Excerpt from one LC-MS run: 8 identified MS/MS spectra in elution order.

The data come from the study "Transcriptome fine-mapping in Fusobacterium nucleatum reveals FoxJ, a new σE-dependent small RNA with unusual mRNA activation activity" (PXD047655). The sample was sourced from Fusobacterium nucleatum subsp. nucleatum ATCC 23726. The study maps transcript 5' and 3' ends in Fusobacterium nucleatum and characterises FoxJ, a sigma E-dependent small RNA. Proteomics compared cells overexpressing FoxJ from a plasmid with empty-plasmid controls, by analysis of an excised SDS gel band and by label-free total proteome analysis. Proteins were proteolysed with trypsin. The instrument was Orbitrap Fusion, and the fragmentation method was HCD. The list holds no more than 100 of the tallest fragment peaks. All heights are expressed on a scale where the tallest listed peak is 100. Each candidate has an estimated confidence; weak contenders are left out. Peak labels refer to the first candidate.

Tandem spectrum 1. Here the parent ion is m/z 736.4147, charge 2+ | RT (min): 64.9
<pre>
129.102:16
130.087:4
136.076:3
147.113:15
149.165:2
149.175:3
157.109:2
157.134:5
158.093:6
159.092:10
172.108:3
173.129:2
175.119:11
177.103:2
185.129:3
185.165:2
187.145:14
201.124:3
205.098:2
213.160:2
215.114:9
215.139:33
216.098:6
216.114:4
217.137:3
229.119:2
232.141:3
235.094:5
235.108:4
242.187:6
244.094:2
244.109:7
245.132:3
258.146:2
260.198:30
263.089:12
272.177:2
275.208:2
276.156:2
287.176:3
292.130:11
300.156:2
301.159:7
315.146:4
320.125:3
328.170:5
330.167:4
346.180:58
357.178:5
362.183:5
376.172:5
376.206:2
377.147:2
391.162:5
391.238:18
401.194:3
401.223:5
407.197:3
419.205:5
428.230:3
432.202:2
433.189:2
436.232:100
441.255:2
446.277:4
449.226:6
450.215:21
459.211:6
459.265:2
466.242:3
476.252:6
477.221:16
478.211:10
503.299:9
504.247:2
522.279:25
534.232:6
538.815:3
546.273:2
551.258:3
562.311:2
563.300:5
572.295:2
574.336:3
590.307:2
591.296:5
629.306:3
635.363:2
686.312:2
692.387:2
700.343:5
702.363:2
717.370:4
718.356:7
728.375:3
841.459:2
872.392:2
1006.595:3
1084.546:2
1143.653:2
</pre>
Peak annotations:
- y1-H2O, 129.102
- y1, 147.113
- b2, 216.098
- y1-NH3, 130.087
- imm Y, 136.076
- b5, 629.306
- b6, 728.375
- y8, 1006.595
- b4, 466.242
- b10-H2O^2+, 590.307
- y2, 275.208
- b9, 1084.546
- b7, 841.459
- y9, 1143.653
Peptide: SQLHYVINELKK (prob. 0.90)

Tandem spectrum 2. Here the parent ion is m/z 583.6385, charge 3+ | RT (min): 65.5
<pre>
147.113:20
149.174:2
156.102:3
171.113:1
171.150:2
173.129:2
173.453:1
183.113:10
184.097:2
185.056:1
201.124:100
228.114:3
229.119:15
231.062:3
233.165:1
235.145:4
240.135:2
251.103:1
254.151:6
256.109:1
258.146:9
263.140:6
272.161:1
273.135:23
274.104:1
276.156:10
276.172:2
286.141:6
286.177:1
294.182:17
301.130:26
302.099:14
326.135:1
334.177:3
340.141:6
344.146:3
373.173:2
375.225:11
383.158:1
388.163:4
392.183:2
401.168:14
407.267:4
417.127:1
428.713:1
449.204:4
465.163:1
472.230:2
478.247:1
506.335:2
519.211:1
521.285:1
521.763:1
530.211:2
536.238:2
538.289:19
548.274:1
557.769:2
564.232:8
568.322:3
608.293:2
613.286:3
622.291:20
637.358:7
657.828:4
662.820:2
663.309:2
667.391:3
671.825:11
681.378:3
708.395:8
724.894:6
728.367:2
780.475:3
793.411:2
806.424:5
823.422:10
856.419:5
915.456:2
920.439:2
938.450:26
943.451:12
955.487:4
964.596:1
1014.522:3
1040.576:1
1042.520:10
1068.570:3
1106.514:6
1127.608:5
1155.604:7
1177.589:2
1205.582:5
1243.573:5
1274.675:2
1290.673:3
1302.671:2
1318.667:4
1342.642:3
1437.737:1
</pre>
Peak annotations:
- b2, 301.130
- a2, 273.135
- y1, 147.113
- b11^2+, 622.291
- y2, 294.182
- b12^2+, 671.825
- y13^2+, 724.894
- b11, 1243.573
- y14^2+, 806.424
- y3, 407.267
- b3, 388.163
- b11-H2O^2+, 613.286
- y12^2+, 681.378
- b12, 1342.642
- y2-H2O, 276.172
- b12-NH3^2+, 663.309
- b13^2+, 728.367
- b10^2+, 557.769
- b12-H2O^2+, 662.820
- y4, 506.335
Peptide: HYSPSGRVETEVLFK (prob. 0.99)
Probable second peptide in the scan: DLDDAVYVEK [z=2] - b2 229.119, y2 276.156, b3 344.146, y3 375.225, b5 530.211, y4 538.289, y5 637.358, y6 708.395, y7 823.422, y8 938.450

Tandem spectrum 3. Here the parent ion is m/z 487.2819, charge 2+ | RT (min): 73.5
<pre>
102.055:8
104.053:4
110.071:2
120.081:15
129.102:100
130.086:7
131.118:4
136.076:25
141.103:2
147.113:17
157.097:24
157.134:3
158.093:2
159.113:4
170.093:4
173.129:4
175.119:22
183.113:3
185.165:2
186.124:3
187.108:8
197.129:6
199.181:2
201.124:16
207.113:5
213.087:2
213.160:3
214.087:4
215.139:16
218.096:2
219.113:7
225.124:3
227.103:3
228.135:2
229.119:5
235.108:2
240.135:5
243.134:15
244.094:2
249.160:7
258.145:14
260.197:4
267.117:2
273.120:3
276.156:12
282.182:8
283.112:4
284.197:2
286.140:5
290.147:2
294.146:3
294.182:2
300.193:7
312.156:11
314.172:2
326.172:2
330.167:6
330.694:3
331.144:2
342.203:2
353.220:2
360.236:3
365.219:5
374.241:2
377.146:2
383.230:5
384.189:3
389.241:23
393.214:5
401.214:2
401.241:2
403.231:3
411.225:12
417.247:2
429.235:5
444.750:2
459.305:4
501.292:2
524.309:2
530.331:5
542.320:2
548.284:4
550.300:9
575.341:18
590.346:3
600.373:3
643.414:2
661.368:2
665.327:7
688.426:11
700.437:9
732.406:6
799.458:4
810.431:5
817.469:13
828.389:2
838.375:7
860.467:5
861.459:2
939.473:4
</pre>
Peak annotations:
- a2, 129.102
- b2, 157.097
- y3, 389.241
- y5, 575.341
- y1, 147.113
- a3, 258.145
- y7, 817.469
- y2, 276.156
- internal ELS-H2O, 312.156
- y6, 688.426
- imm E, 102.055
- internal LSV-H2O, 282.182
- y1-NH3, 130.086
- internal LSV, 300.193
- internal ELS, 330.167
- internal VELS, 429.235
- b3, 286.140
- y7-H2O, 799.458
- internal VEL, 342.203
Peptide: GVELSVLEK (prob. 0.98)

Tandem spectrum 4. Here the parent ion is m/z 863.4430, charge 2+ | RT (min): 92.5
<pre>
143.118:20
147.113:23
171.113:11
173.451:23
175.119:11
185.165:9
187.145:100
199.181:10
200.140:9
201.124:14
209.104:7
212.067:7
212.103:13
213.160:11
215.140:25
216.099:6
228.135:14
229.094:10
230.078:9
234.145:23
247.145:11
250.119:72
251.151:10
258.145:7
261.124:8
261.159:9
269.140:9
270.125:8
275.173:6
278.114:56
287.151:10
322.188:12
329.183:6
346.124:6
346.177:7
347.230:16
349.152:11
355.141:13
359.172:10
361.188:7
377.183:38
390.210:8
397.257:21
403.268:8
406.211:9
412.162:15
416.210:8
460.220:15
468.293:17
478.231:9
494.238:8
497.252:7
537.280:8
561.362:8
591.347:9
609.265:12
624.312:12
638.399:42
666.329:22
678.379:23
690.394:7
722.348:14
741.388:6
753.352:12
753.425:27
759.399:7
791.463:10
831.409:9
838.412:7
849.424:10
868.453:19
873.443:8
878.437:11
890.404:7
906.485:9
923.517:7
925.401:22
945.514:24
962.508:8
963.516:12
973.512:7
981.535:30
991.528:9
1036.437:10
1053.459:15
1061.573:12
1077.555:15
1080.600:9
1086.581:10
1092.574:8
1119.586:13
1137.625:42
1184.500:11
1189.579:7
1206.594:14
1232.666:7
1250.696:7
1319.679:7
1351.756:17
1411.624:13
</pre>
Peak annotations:
- y2, 234.145
- y1, 147.113
- y3, 347.230
- b4-NH3, 460.220
- y9, 1086.581
- b3, 406.211
- y8-NH3, 906.485
- y5, 561.362
- y8, 923.517
- b7, 890.404
Peptide: KYNAYYSFQTILSK (prob. 0.90)

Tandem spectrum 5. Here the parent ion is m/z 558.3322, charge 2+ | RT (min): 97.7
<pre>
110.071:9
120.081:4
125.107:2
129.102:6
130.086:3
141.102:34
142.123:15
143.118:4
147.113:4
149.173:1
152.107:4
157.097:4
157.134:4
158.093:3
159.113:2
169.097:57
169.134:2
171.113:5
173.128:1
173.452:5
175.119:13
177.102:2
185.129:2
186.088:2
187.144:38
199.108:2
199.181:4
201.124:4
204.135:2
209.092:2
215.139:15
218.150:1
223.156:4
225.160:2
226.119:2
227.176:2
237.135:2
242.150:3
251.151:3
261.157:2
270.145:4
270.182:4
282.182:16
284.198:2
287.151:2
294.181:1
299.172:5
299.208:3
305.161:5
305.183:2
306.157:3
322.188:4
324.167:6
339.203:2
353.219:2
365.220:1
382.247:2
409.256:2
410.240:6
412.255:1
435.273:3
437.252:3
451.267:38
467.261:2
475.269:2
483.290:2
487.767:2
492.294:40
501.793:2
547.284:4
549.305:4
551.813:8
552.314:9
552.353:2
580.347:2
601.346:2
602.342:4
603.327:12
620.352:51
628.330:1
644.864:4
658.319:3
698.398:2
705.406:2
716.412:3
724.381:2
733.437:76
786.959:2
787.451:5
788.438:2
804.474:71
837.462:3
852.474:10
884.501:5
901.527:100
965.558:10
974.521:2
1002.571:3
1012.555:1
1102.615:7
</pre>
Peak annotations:
- y8, 901.527
- y6, 733.437
- y7, 804.474
- internal PA, 169.097
- y5, 620.352
- y4, 492.294
- a2, 187.144
- y8^2+, 451.267
- internal PA-CO, 141.102
- internal PAL, 282.182
- b2, 215.139
- y1, 175.119
- y5-NH3, 603.327
- internal PALQ, 410.240
- y7-NH3, 787.451
- y8-NH3, 884.501
- y2-NH3, 305.161
- internal GL, 171.113
- internal LQG, 299.172
- internal GL-CO, 143.118
- imm F, 120.081
- y2, 322.188
- internal TPA, 270.145
- internal AL-CO, 157.134
- internal LQ, 242.150
- y3, 435.273
- y6-NH3, 716.412
- y9, 1002.571
- y1-NH3, 158.093
- internal AL, 185.129
- internal PALQG, 467.261
- y4-NH3, 475.269
- y9^2+, 501.793
- a3, 284.198
- internal PALQGL, 580.347
- internal QG, 186.088
- internal TP, 199.108
- internal LQGL, 412.255
- b4-H2O, 365.220
- b3-H2O, 294.181
Peptide: ITPALQGLFR (prob. 0.99)

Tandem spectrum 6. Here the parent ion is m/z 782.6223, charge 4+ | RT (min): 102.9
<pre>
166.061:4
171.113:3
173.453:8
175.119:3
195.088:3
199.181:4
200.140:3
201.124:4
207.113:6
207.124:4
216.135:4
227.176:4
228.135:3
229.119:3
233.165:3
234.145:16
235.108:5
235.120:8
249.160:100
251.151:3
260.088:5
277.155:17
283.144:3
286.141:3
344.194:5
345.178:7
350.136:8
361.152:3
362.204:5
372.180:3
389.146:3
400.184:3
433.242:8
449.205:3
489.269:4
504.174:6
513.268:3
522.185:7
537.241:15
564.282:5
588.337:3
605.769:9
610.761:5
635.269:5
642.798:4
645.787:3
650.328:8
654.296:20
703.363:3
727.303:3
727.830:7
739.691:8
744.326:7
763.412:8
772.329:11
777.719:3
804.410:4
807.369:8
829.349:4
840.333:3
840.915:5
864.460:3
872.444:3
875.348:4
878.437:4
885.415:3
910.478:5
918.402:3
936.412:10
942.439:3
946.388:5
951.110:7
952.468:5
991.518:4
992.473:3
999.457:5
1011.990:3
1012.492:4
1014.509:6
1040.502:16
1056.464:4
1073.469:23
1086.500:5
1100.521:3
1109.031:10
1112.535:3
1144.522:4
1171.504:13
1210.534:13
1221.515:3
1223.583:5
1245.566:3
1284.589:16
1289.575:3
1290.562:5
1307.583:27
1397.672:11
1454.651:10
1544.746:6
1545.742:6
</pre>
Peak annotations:
- a2, 249.160
- y11, 1307.583
- y9, 1073.469
- y11^2+, 654.296
- b2, 277.155
- y2, 234.145
- y19^2+, 1040.502
- y9^2+, 537.241
- y10, 1210.534
- y20^2+, 1109.031
- y8, 936.412
- y12, 1454.651
- y10^2+, 605.769
- y7, 807.369
- internal DSF, 350.136
- internal PH, 235.120
- y4, 433.242
- y20^3+, 739.691
- y26^3+, 951.110
- y12^2+, 727.830
- y3-NH3, 345.178
- internal ENEM, 504.174
- internal SF-CO, 207.113
- y14^2+, 840.915
- y3, 362.204
- y5, 564.282
- internal GDS, 260.088
- internal SF, 235.108
- y11-NH3, 1290.562
- y3-H2O, 344.194
- internal LI-CO, 199.181
- internal DI-CO, 201.124
- internal DLIF, 489.269
- y2-H2O, 216.135
- y18^2+ M+1, 1012.492
- internal PH-CO, 207.124
- internal LI, 227.176
- internal GGL, 228.135
- b4, 449.205
- y8-H2O, 918.402
- internal HG, 195.088
- internal IH, 251.151
- internal LG, 171.113
- internal DI, 229.119
- y18^2+, 1011.990
- internal LGD, 286.141
- y11-H2O, 1289.575
- y20-NH3^2+, 1100.521
- internal PHH, 372.180
- y11-NH3^2+, 645.787
Peptide: YLGDSFDIHGGGLDLIFPHHENEMAQSK (prob. 0.99)

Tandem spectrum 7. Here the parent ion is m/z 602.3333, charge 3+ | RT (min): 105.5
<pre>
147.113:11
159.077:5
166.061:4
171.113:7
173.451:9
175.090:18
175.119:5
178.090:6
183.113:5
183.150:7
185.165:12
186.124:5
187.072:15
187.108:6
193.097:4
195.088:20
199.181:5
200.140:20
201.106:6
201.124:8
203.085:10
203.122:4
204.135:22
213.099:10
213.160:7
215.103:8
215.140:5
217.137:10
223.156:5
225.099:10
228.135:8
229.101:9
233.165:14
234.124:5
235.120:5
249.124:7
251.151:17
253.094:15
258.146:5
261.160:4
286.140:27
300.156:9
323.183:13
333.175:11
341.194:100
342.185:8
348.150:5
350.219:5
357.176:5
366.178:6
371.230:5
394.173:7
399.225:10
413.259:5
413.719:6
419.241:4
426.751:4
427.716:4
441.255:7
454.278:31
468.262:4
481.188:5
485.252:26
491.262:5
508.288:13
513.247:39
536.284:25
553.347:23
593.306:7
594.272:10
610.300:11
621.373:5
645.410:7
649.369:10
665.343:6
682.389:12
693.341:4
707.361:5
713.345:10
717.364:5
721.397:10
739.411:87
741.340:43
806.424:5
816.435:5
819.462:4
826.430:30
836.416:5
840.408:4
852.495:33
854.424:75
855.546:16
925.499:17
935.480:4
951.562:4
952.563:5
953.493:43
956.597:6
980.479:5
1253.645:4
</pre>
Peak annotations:
- y3, 341.194
- y7, 739.411
- b7, 854.424
- b8, 953.493
- b6, 741.340
- b4, 513.247
- y8, 852.495
- y4, 454.278
- a7, 826.430
- internal GEV, 286.140
- a4, 485.252
- y5, 553.347
- y2, 204.135
- internal HG, 195.088
- internal IH, 251.151
- a8, 925.499
- internal DH, 253.094
- internal GE, 187.072
- a2, 233.165
- y3-H2O, 323.183
- y6, 682.389
- internal LV-CO, 185.165
- y1, 147.113
- b5, 610.300
- a6, 713.345
- y7-H2O, 721.397
- internal VIGE, 399.225
- internal DH-CO, 225.099
- internal IGE, 300.156
- internal PM, 229.101
- internal PML, 342.185
- internal LV, 213.160
- internal IG, 171.113
- internal PMLV, 441.255
- internal PM-CO, 201.106
- internal LDH, 366.178
- y2-NH3, 187.108
- internal IH-CO, 223.156
- b7-H2O, 836.416
- internal VIH, 350.219
- internal GE-CO, 159.077
- internal HP, 235.120
- y2-H2O, 186.124
- internal DHPM, 481.188
- y9, 951.562
- b2, 261.160
- b8-H2O, 935.480
- y8^2+, 426.751
- b7^2+, 427.716
Peptide: FLDHPMLVIGEVIHGK (prob. 0.99)

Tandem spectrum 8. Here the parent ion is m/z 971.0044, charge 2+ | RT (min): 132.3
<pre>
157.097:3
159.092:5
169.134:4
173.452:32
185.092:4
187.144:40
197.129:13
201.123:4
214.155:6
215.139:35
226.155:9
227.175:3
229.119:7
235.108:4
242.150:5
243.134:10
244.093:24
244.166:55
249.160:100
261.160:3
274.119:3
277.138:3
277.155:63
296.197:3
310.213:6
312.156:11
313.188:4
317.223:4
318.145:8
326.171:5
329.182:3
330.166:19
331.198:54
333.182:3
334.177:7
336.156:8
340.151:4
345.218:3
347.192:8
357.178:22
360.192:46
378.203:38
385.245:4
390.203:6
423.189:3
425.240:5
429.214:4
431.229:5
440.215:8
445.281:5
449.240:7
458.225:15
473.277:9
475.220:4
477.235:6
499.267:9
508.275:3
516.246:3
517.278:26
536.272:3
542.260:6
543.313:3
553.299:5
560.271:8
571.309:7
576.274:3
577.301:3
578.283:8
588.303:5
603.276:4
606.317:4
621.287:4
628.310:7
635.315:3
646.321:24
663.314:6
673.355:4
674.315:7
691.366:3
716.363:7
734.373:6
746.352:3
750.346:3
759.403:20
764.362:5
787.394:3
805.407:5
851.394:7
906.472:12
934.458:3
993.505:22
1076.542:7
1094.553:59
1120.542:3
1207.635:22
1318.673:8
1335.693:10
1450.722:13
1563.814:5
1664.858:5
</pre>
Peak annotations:
- a2, 249.160
- b2, 277.155
- y9, 1094.553
- y2, 244.166
- y3, 331.198
- b3-H2O, 360.192
- internal LT-CO, 187.144
- b3, 378.203
- internal LT, 215.139
- y4, 517.278
- y5, 646.321
- internal DQ, 244.093
- y8, 993.505
- y10, 1207.635
- internal LDQ, 357.178
- y6, 759.403
- internal TLD, 330.166
- internal TLDQ, 458.225
- y12, 1450.722
- internal LT-H2O, 197.129
- y7, 906.472
- internal TLD-H2O, 312.156
- internal LE, 243.134
- y11, 1335.693
- y2-H2O, 226.155
- b4-H2O, 473.277
- y4-H2O, 499.267
- internal TSF, 336.156
- y11-NH3, 1318.673
- internal TSF-H2O, 318.145
- internal ITSF, 449.240
- y5-H2O, 628.310
- b6-H2O, 716.363
- internal LD, 229.119
- y9-H2O, 1076.542
- internal QI-CO, 214.155
- internal SFLE, 477.235
- internal FLE, 390.203
- b6, 734.373
- y13, 1563.814
- y14, 1664.858
- imm W, 159.092
- internal QI, 242.150
- b5-H2O, 588.303
- internal SP, 185.092
- internal SF, 235.108
- internal LD-CO, 201.123
- b5, 606.317
- y3-H2O, 313.188
- internal LEW, 429.214
- internal FL, 261.160
- internal WS, 274.119
- internal LEWS, 516.246
- internal SP-CO, 157.097
Peptide: YLTLDQITSFLEWSPK (prob. 0.99)